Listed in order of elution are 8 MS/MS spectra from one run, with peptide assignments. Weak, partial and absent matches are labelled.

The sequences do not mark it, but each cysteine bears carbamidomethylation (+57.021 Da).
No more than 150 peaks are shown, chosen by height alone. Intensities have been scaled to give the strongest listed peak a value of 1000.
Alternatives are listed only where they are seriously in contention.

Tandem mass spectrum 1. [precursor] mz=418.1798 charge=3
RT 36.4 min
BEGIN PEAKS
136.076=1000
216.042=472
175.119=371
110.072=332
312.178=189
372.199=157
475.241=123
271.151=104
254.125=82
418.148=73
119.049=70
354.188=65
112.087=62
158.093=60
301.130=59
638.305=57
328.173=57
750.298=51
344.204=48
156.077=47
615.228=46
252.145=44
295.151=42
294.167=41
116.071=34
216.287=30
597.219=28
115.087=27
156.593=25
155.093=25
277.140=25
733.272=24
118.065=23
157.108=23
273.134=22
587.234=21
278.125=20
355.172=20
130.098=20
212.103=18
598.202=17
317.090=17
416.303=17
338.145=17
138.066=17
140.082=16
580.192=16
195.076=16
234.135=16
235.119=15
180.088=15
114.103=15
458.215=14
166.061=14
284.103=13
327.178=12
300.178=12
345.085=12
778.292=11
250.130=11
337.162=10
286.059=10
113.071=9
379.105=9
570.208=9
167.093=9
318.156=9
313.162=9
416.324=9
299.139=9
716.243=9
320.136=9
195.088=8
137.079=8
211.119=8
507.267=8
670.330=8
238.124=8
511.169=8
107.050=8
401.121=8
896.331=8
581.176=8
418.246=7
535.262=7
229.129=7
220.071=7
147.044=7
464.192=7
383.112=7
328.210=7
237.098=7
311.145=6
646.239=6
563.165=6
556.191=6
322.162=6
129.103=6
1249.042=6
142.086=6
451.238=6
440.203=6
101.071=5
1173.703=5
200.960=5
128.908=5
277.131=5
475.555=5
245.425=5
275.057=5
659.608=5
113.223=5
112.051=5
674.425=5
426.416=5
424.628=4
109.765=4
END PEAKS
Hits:
- NRTY(+79.97)YYHR [high, 98%]
Peak labels:
m/z 136.076: imm. Y
m/z 216.042: imm. Y(ph)
m/z 175.119: y1
m/z 110.072: imm. H
m/z 312.178: y2
m/z 372.199: b3
m/z 475.241: y3
m/z 271.151: b2
m/z 254.125: b2-NH3
m/z 354.188: b3-H2O
m/z 112.087: imm. R-NH3
m/z 158.093: y1-NH3
m/z 301.130: YH internal
m/z 638.305: y4
m/z 750.298: a5
m/z 344.204: a3
m/z 615.228: b4
m/z 295.151: y2-NH3
m/z 294.167: y2-H2O
m/z 597.219: b4-H2O
m/z 156.593: y2++
m/z 157.108: y1-H2O
m/z 273.134: YH-CO internal
m/z 587.234: a4
m/z 355.172: b3-NH3
m/z 598.202: b4-NH3
m/z 317.090: TY(+79.97)-CO internal
m/z 458.215: y3-NH3
m/z 345.085: TY(+79.97) internal
m/z 778.292: b5
m/z 137.079: imm. Y 13C
m/z 238.124: y3++
m/z 464.192: YYH internal
m/z 311.145: y4-NH3++

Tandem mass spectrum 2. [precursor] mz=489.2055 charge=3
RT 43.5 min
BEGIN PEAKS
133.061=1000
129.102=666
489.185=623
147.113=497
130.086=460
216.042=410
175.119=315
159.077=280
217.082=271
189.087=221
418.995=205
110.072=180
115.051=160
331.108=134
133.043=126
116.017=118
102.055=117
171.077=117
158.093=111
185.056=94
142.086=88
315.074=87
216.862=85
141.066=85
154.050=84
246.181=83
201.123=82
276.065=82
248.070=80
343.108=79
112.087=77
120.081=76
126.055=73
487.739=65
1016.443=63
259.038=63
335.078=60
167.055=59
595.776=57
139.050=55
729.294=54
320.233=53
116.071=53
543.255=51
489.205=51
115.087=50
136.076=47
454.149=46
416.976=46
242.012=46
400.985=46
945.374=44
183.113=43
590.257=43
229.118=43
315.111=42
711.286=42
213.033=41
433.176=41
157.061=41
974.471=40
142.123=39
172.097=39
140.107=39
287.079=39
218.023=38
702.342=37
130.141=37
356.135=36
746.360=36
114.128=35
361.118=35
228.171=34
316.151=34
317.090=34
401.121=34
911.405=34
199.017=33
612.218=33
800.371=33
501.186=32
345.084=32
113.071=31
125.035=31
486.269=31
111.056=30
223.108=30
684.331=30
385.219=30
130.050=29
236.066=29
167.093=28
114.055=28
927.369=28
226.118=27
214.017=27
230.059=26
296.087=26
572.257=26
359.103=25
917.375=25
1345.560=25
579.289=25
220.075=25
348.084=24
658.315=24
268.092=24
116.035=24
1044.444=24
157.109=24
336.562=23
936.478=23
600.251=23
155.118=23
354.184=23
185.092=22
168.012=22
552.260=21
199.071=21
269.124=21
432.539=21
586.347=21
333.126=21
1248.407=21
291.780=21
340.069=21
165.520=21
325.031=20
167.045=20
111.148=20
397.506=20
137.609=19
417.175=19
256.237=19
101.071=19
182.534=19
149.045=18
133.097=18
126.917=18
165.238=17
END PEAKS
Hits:
- DCSEVERTY(+79.97)VK [high, 98%]
Peak labels:
m/z 129.102: y1-H2O
m/z 147.113: y1
m/z 130.086: y1-NH3
m/z 216.042: imm. Y(ph)
m/z 133.043: imm. C(cam)
m/z 102.055: imm. E
m/z 246.181: y2
m/z 276.065: b2
m/z 248.070: a2
m/z 112.087: imm. R-NH3
m/z 595.776: y9++
m/z 543.255: y8-H2O++
m/z 489.205: precursor+++
m/z 136.076: imm. Y
m/z 590.257: y4
m/z 974.471: y7
m/z 746.360: y5
m/z 228.171: y2-H2O
m/z 345.084: b3-H2O
m/z 552.260: y8++

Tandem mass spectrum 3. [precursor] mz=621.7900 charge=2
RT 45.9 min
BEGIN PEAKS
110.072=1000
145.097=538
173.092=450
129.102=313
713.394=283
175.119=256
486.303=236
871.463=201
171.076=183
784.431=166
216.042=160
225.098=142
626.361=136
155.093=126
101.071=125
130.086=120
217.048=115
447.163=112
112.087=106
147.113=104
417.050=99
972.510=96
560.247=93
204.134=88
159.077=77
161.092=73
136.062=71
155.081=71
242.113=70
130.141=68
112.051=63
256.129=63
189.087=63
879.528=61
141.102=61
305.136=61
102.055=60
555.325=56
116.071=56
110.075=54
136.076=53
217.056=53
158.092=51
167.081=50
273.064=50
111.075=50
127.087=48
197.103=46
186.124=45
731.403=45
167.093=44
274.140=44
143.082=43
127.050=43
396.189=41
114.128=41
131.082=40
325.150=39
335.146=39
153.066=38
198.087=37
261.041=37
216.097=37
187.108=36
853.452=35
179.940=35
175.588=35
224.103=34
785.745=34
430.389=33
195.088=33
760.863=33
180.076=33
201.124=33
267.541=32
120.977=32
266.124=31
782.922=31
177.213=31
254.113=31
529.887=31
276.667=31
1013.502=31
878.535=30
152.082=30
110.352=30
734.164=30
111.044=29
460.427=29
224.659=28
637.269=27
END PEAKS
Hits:
- TATSASAS(+79.97)PTLR [high, 98%]
Peak labels:
m/z 145.097: a2
m/z 173.092: b2
m/z 713.394: y7-H3PO4
m/z 175.119: y1
m/z 486.303: y4
m/z 871.463: y9-H3PO4
m/z 784.431: y8-H3PO4
m/z 626.361: y6-H3PO4
m/z 112.087: imm. R-NH3
m/z 972.510: y10-H3PO4
m/z 155.081: b2-H2O
m/z 256.129: b3-H2O
m/z 555.325: y5-H3PO4
m/z 158.092: y1-NH3
m/z 274.140: b3

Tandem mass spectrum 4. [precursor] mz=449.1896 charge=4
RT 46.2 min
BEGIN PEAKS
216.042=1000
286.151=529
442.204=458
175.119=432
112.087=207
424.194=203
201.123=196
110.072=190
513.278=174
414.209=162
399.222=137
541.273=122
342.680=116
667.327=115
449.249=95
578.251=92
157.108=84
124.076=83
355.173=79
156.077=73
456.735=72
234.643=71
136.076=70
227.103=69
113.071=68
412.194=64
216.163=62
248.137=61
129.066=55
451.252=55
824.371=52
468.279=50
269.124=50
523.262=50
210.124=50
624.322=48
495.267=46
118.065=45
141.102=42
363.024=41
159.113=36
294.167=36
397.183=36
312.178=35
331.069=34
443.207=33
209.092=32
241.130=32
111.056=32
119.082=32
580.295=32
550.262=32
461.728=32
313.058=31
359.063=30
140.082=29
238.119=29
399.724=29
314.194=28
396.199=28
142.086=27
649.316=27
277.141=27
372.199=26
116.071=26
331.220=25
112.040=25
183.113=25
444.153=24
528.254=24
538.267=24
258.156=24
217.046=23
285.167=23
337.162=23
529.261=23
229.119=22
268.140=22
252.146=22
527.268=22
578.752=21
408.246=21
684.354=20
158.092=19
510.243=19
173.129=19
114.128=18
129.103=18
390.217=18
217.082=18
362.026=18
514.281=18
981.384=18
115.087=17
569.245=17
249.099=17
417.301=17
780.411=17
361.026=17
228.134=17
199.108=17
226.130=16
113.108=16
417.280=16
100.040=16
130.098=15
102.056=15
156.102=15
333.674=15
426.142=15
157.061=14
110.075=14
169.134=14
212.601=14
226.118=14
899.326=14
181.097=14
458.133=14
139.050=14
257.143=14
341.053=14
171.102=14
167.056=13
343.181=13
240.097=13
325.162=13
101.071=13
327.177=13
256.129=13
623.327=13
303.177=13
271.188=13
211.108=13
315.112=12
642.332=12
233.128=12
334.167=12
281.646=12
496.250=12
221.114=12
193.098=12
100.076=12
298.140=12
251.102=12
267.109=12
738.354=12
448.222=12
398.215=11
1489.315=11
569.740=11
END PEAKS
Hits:
- RES(+79.97)SVY(+79.97)DISEHRR [low, 60%]
- RESS(+79.97)VY(+79.97)DISEHRR [very low, 35%]
Peak labels for the leading candidate:
m/z 216.042: imm. Y(ph)
m/z 286.151: b2
m/z 442.204: b4-H3PO4
m/z 175.119: y1
m/z 112.087: imm. R-NH3
m/z 201.123: IS internal
m/z 110.072: imm. H
m/z 399.222: y6++
m/z 541.273: b5-H3PO4
m/z 342.680: y5++
m/z 667.327: y5-NH3
m/z 578.251: y8++
m/z 157.108: y1-H2O
m/z 355.173: b3-H3PO4
m/z 456.735: y7++
m/z 234.643: y3++
m/z 136.076: imm. Y
m/z 451.252: y3-NH3
m/z 468.279: y3
m/z 269.124: b2-NH3
m/z 294.167: HR internal
m/z 331.069: Y(+79.97)D-CO internal
m/z 443.207: b4-H3PO4 13C
m/z 580.295: y4-NH3
m/z 359.063: Y(+79.97)D internal
m/z 399.724: y6++ 13C
m/z 314.194: y2-NH3
m/z 331.220: y2
m/z 183.113: IS-H2O internal
m/z 258.156: a2
m/z 217.046: imm. Y(ph) 13C
m/z 229.119: DI internal
m/z 268.140: b2-H2O
m/z 578.752: y8++ 13C
m/z 684.354: y5
m/z 158.092: y1-NH3
m/z 510.243: SEHR internal
m/z 173.129: IS-CO internal
m/z 390.217: y6-H2O++
m/z 217.082: SE internal
m/z 569.245: y8-H2O++
m/z 249.099: EH-H2O internal
m/z 780.411: y6-NH3
m/z 226.130: y3-NH3++
m/z 102.056: imm. E
m/z 333.674: y5-H2O++
m/z 899.326: b7-H3PO4
m/z 458.133: VY(+79.97)D internal
m/z 343.181: y5++ 13C
m/z 334.167: y5-NH3++
m/z 267.109: EH internal
m/z 569.740: y8-NH3++

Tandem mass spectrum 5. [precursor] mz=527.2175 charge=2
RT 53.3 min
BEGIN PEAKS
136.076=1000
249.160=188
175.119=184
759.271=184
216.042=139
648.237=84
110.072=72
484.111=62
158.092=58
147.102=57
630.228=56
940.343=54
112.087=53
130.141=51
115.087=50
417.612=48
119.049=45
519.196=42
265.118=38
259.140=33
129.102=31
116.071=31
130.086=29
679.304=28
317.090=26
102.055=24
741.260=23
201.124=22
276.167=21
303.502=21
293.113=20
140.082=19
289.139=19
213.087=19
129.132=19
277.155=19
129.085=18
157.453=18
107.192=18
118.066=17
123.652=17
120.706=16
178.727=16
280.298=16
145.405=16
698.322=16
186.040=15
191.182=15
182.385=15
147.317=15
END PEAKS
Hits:
- LYEEY(+79.97)TR [high, 98%]
Peak labels:
m/z 136.076: imm. Y
m/z 249.160: a2
m/z 175.119: y1
m/z 759.271: y5-H2O
m/z 216.042: imm. Y(ph)
m/z 648.237: y4
m/z 158.092: y1-NH3
m/z 630.228: y4-H2O
m/z 940.343: y6
m/z 112.087: imm. R-NH3
m/z 519.196: y3
m/z 265.118: YE-CO internal
m/z 102.055: imm. E
m/z 276.167: y2
m/z 293.113: YE internal
m/z 277.155: b2

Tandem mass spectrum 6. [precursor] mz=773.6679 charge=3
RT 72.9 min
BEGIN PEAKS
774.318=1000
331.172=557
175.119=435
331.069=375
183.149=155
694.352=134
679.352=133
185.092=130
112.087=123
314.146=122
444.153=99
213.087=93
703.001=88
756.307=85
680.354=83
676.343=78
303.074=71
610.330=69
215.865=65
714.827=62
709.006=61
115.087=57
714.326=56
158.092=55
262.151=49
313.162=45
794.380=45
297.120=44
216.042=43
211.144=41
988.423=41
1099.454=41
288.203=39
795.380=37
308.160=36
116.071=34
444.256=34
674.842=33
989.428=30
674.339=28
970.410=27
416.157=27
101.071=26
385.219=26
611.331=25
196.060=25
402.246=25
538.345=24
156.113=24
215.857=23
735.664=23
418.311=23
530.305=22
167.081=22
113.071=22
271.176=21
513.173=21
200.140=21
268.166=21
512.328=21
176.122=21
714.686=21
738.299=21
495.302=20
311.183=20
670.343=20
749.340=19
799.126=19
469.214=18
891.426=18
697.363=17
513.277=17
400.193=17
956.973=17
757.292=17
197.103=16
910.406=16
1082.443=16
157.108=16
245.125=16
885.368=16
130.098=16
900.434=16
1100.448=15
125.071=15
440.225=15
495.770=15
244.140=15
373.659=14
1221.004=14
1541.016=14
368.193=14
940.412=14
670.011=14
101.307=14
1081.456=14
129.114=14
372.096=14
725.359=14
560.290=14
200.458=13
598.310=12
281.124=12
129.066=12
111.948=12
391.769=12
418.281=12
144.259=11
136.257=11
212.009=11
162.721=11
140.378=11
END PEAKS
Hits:
- DPLGARDS(+79.97)PGRESQY(+79.97)QNLR [fairly high, 90%]
- DPLGARDS(+79.97)PGRES(+79.97)QYQNLR [very low, 5%]
Peak labels for the leading candidate:
m/z 175.119: y1
m/z 185.092: a2
m/z 112.087: imm. R-NH3
m/z 213.087: b2
m/z 756.307: y5-NH3
m/z 610.330: b6
m/z 714.827: y11++ 13C
m/z 714.326: y11++
m/z 158.092: y1-NH3
m/z 794.380: b8-H3PO4
m/z 216.042: imm. Y(ph)
m/z 988.423: y7
m/z 1099.454: y8-H2O
m/z 288.203: y2
m/z 795.380: b8-H3PO4 13C
m/z 308.160: b3-H2O
m/z 989.428: y7 13C
m/z 970.410: y7-H2O
m/z 101.071: imm. Q
m/z 385.219: y3-NH3
m/z 611.331: b6 13C
m/z 402.246: y3
m/z 530.305: y4
m/z 271.176: y2-NH3
m/z 268.166: PLG internal
m/z 176.122: y1 13C
m/z 495.302: PLGAR internal
m/z 311.183: PGR internal
m/z 891.426: b9-H3PO4
m/z 697.363: a7
m/z 513.277: y4-NH3
m/z 400.193: GARD internal
m/z 157.108: y1-H2O
m/z 1100.448: y8-H2O 13C
m/z 440.225: PGRE internal
m/z 129.114: imm. R
m/z 725.359: b7

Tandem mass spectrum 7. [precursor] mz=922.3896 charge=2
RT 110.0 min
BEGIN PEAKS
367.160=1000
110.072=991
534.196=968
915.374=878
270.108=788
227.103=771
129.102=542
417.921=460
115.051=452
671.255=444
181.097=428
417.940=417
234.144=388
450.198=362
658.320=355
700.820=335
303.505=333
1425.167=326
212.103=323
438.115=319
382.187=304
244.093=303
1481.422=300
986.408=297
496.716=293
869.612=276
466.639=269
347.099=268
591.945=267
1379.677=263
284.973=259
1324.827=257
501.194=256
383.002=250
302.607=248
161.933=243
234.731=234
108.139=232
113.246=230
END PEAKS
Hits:
- GGEPPGDTFAPFHGY(+79.97)SK [fairly high, 90%]
Peak labels:
m/z 367.160: PPGD internal
m/z 110.072: imm. H
m/z 534.196: y4
m/z 915.374: y7
m/z 270.108: PGD internal
m/z 129.102: y1-H2O
m/z 115.051: b2
m/z 671.255: y5
m/z 234.144: y2
m/z 438.115: HGY(+79.97) internal
m/z 382.187: PFH internal
m/z 244.093: b3
m/z 986.408: y8

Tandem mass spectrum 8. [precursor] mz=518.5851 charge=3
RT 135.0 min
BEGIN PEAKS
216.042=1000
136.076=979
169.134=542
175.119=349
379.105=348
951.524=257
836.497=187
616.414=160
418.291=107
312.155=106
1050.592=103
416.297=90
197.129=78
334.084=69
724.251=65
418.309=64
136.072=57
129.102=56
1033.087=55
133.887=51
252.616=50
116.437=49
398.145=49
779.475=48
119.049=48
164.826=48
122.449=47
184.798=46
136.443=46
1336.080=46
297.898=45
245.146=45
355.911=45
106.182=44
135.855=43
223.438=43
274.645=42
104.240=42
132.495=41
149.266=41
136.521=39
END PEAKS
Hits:
- YY(+79.97)PVDGYSLLKR [medium, 80%]
- Y(+79.97)YPVDGYSLLKR [very low, 20%]
Peak labels for the leading candidate:
m/z 216.042: imm. Y(ph)
m/z 136.076: imm. Y
m/z 169.134: PV-CO internal
m/z 175.119: y1
m/z 379.105: a2
m/z 951.524: y8
m/z 836.497: y7
m/z 616.414: y5
m/z 312.155: PVD internal
m/z 1050.592: y9
m/z 416.297: y3
m/z 197.129: PV internal
m/z 779.475: y6

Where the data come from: The analysed material came from Mus musculus. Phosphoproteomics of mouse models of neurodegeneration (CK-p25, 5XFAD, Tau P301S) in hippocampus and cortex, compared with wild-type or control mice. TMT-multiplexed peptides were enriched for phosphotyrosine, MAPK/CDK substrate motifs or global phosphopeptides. Experimental condition: method: TMT labelled, phosphopeptide enrichment, LC-MS/MS; extract: phosphotyrosine enrichment. The peptides come from proteins digested with trypsin. The experiment used HCD for fragmentation.